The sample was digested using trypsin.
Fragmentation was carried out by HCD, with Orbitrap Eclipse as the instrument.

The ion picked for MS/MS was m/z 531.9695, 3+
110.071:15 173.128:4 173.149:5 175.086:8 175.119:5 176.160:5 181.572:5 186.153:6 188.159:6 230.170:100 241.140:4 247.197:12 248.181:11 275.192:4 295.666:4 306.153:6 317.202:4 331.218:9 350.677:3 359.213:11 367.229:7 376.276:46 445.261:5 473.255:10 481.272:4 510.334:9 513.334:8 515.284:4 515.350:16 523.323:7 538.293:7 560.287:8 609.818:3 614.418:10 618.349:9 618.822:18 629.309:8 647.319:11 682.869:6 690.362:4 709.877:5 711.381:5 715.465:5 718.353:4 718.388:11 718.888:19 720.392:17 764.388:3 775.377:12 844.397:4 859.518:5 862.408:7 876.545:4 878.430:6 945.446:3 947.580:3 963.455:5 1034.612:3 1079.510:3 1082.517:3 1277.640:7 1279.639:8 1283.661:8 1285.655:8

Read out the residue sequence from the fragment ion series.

Precursor record: m/z 531.9695 | charge 3+ | neutral mass 1592.887 Da.

The y ions, taken from the C-terminus, build up from water plus a proton (19.018):
y1 376.276: +357.258 = K(+229.16)
y? 876.545: +500.269 = a gap of unknown composition
y? 947.580: +71.035 = A
y? 1034.612: +87.032 = S
Whole peptide (MH+) minus the last y ion: 559.28 = a gap of unknown composition

Take a proton (1.007) as the start and read the b series from the N-terminus:
b1 359.213: +358.206 = E with the terminal +229.16
b2 473.255: +114.042 = N
b3 560.287: +87.032 = S
b4 647.319: +87.032 = S
b5 718.353: +71.034 = A
b6 775.377: +57.024 = G
b7 862.408: +87.031 = S
b8 963.455: +101.047 = T
What remains between the final b ion and the whole peptide (MH+, less water)? 612.43 = a gap of unknown composition

Joining the ladders at b 963.455 and y 376.276: 255.17 = maybe R + V; order not shown

Putting the steps together: [+229.1629]-ENSSAGST(255.17 Da)K[+229.1629]. This is not a full sequence.

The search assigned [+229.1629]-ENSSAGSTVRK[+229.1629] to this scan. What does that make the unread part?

VR weighs 255.170, for the gap of 255.17.
Total: 1592.889 Da calculated, 1592.887 Da from the precursor.

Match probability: 99%
Interpreted peaks:
230.170 → whole tag
331.218 → a1
359.213 → b1
376.276 → y1
445.261 → a2
473.255 → b2
515.350 → y2-NH3
560.287 → b3
609.818 → b10 2+
614.418 → y3-NH3
618.349 → y10 2+
629.309 → b4-H2O
647.319 → b4
690.362 → a5
715.465 → y4-NH3
718.353 → b5
775.377 → b6
844.397 → b7-H2O
859.518 → y6-NH3
862.408 → b7
876.545 → y6
945.446 → b8-H2O
947.580 → y7
963.455 → b8
1034.612 → y8